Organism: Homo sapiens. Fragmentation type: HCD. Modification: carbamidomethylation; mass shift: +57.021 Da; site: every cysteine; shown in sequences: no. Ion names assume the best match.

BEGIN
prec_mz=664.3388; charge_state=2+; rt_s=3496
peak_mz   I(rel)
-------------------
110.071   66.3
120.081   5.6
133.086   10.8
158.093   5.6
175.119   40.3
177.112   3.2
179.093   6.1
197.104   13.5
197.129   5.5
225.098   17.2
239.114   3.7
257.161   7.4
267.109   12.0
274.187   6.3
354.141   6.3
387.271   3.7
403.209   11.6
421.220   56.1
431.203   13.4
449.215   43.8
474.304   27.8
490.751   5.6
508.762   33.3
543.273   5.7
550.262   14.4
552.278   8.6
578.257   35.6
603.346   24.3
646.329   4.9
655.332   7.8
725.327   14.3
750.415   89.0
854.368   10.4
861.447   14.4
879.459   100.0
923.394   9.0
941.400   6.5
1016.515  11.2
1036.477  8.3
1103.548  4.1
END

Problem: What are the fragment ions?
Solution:
y1 +R 175.119
y2 +V 274.187
y3 +L 387.271
y4 +S 474.304
y5 +E 603.346
y6 +F 750.415
y7 +E 879.459
y8 +H 1016.515
y8++ 508.762
y9 +S 1103.548
y9++ 552.278
b4 449.215
b5 +E 578.257
b6 +F 725.327
b7 +E 854.368
b8 +S 941.400
y1-NH3 158.093
y2-NH3 257.161
y7-H2O 861.447
y9-H2O++ 543.273
b4-H2O 431.203
b8-H2O 923.394
b9-H2O 1036.477
a2 197.129
a4 421.220
a5 550.262
prec-H2O++ 655.332
internal SH-CO 197.104
internal SH 225.098
internal HE-CO 239.114
internal HE 267.109
internal SHE 354.141
imm(H) 110.071
imm(F) 120.081

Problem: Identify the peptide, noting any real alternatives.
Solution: [Gln->pyro-Glu]-QLSHEFESLVR
Estimated probability: 99%
Alternatives: nothing close

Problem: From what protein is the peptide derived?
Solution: Aromatic-L-amino-acid decarboxylase (DDC, P20711), residues 383 to 393.